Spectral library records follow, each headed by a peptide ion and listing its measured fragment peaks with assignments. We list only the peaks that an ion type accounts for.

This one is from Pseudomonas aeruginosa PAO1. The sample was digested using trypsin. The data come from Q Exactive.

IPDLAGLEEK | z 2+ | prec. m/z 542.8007
* mz: 84.0813, int: 8 imm. K-NH3
* mz: 86.0970, int: 100 imm. L/I
* mz: 102.0552, int: 7 imm. E
* mz: 129.1022, int: 36 y1-H2O
* mz: 147.1125, int: 7 y1
* mz: 258.1453, int: 6 y2-H2O
* mz: 486.2560, int: 71 y9 2+
* mz: 575.3080, int: 14 y5
* mz: 646.3438, int: 18 y6
* mz: 759.4205, int: 16 y7
* mz: 874.4504, int: 28 y8
* mz: 971.4961, int: 20 y9
Estimated probability: 99%

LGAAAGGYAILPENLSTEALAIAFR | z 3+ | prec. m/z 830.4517
* mz: 173.1283, int: 28 LS-CO internal
* mz: 175.1184, int: 35 y1
* mz: 185.1281, int: 11 AI internal
* mz: 186.0855, int: 8 AGG internal
* mz: 201.1231, int: 14 LS internal
* mz: 227.1016, int: 16 PE internal
* mz: 242.1491, int: 13 b3
* mz: 322.1866, int: 24 y2
* mz: 341.1443, int: 49 PEN internal
* mz: 393.2229, int: 45 y3
* mz: 454.2284, int: 30 LPEN internal
* mz: 506.3072, int: 34 y4
* mz: 577.3446, int: 62 y5
* mz: 690.4310, int: 63 y6
* mz: 732.3691, int: 41 b9
* mz: 761.4671, int: 42 y7
* mz: 845.4505, int: 55 b10
* mz: 890.5034, int: 47 y8
* mz: 958.5275, int: 55 b11
* mz: 991.5569, int: 62 y9
* mz: 1078.5891, int: 100 y10
* mz: 1531.8044, int: 24 y14
Estimated probability: 99%

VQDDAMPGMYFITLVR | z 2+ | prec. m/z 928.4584
* mz: 136.0755, int: 12 imm. Y
* mz: 175.1187, int: 10 y1
* mz: 215.1379, int: 4 IT internal
* mz: 228.1340, int: 9 b2
* mz: 244.0923, int: 4 QD internal
* mz: 302.0975, int: 8 DDA internal
* mz: 343.1614, int: 3 b3
* mz: 430.1562, int: 6 QDDA internal
* mz: 488.3208, int: 4 y4
* mz: 529.2250, int: 4 b5
* mz: 911.5354, int: 6 y7
* mz: 1099.5916, int: 5 y9
* mz: 1196.6467, int: 100 y10
* mz: 1327.6819, int: 12 y11
* mz: 1398.7133, int: 5 y12
* mz: 1513.7372, int: 4 y13
* mz: 1628.7682, int: 14 y14
Estimated probability: 99%